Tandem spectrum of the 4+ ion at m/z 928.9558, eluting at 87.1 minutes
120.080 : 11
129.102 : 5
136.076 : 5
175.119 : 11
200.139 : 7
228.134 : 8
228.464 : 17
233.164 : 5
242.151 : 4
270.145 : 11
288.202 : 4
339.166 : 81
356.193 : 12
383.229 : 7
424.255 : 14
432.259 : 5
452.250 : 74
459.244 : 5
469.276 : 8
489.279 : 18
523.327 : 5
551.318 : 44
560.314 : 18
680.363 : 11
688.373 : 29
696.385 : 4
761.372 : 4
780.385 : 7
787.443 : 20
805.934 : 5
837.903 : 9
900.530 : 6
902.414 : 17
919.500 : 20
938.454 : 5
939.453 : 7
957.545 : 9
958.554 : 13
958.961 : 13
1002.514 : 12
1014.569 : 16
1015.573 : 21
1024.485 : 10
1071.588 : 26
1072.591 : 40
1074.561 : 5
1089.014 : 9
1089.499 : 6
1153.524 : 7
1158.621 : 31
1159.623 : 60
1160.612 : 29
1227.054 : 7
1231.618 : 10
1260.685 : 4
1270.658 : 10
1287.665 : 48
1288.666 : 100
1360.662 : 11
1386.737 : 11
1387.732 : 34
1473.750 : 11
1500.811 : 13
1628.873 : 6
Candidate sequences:
1. LFSNTVKGQTAIFEEMIEDEEGLVDDRAPTTTR	90%
Molecular formula: C159H254N42O58S
Mass error: +0.1 ppm
Bond coverage: 10 of 32
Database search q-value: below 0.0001
Protein match: E3 ubiquitin-protein ligase SHPRH (SHPRH, Q149N8)
Species: Homo sapiens
Observed mass: 3711.794 Da
Peak annotations: imm F (120.080), y1 (175.119), a2 (233.164), y8 2+ (459.244), y14 2+ (780.385), y15 2+ (837.903), y16 2+ (902.414), y17 2+ (958.961), y18 2+ (1024.485), y19 2+ (1089.014), y20 2+ (1153.524), y21 2+ (1227.054), b12 (1260.685), y24-H2O 2+ (1360.662)

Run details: The biological material was derived from Homo sapiens. Sample conditions: strain: HEK-293T; material: nuclear extract; extract: mNeonGreen-Trap immunoprecipitation. Proteolysis: trypsin. Instrument: Orbitrap Exploris 480; fragmentation: HCD.